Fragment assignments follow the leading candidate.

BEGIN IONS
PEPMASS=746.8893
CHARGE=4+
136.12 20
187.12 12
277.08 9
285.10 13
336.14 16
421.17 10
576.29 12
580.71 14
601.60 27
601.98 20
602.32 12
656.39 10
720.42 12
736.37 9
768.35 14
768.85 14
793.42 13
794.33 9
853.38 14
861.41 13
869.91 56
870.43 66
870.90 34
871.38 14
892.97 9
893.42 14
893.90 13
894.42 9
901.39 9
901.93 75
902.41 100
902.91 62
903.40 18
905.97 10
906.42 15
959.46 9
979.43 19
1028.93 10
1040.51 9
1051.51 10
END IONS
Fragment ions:
136.12 → imm(Y)
187.12 → a2
601.98 → y16(3+)
720.42 → y6
768.85 → y13(2+)
853.38 → y15(2+)
870.43 → b17-18(2+) or y23-18(3+)
892.97 → y16-18(2+)
902.41 → y16(2+)
906.42 → b9
1040.51 → y18(2+)
1051.51 → b10-18
Suggested sequence: LTSGFEVTAYIPGIGHNLQEHSVVM(+15.99)IR (confidence 60%)
Observed mass: 2983.528 Da

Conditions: The sample analysed here came from Trichodesmium erythraeum IMS101. Conditions of this sample: strain: IMS101. The proteins underwent trypsin digestion. Source instrument: Orbitrap Fusion. Fragment tolerance: 0.5 m/z.